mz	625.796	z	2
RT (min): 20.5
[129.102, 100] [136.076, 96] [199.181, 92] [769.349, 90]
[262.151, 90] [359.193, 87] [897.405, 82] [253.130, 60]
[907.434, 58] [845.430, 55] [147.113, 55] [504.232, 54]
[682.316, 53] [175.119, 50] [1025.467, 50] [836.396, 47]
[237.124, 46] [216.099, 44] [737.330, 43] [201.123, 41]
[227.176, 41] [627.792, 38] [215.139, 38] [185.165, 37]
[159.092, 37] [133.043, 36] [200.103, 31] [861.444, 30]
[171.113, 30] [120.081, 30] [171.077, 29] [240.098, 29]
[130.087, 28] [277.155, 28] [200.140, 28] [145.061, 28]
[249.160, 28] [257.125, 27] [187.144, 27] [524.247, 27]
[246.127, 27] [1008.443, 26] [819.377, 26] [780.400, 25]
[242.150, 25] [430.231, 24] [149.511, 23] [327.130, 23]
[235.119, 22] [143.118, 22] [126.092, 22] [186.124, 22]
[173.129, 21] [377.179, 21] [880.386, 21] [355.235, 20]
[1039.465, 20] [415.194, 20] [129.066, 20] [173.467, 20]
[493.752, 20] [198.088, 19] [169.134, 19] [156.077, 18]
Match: SGAQAVC[+57.0215]FAPDK, 0.99
Modifications: carbamidomethylation on C7; Chemical formula: C53H83N15O18S; Calculated mass: 1249.5761 Da; Explained intensity: 28%; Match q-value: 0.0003; Measured neutral mass: 1249.577 Da; Order not shown by the fragments: S1-G2, C7-F8, P10-D11
Peak annotations: immonium F at 120.08; y1-H2O at 129.10; y1-NH3 at 130.09; immonium C(cam) at 133.04; b2 at 145.06; y1 at 147.11; b3-H2O at 198.09; b3 at 216.10; internal GAQ at 257.13; b4-NH3 at 327.13; y3 at 359.19; b5 at 415.19; y4 at 430.23; y6 at 737.33; y7-NH3 at 819.38; y7 at 836.40; y8 at 907.43
Likely also present: LLQQSGTFDSR, charge 2, m/z 626.32; its peaks: y1 at 175.12; b2 at 227.18; y2 at 262.15; b3 at 355.24; y3 at 377.18; y4 at 524.25; y6 at 682.32; y7 at 769.35; y8 at 897.41; y9 at 1025.47

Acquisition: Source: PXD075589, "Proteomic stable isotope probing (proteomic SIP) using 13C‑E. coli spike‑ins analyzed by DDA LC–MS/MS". Benchmarking of proteomic stable isotope probing: peptides from E. coli grown with defined 13C enrichment (2%, 5%, 50%) were spiked into mouse fecal microbiome peptides at 10:1 or 100:1 ratios, in triplicate. The aim was to assess detection and atom% quantification of labeled peptides in a complex community background. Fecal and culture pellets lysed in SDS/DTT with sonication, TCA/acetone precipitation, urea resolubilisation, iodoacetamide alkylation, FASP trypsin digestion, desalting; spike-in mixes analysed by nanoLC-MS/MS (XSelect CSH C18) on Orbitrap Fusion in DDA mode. Sample details: organism: mouse gut microbiome with Escherichia coli spike-in; material: feces peptides spiked with E. coli peptides; treatment: 13C-labeled E. coli peptide spike-in; dose: 2 atom% 13C. Cleaved with trypsin. Fragment spectra were generated by HCD and measured on Orbitrap Fusion.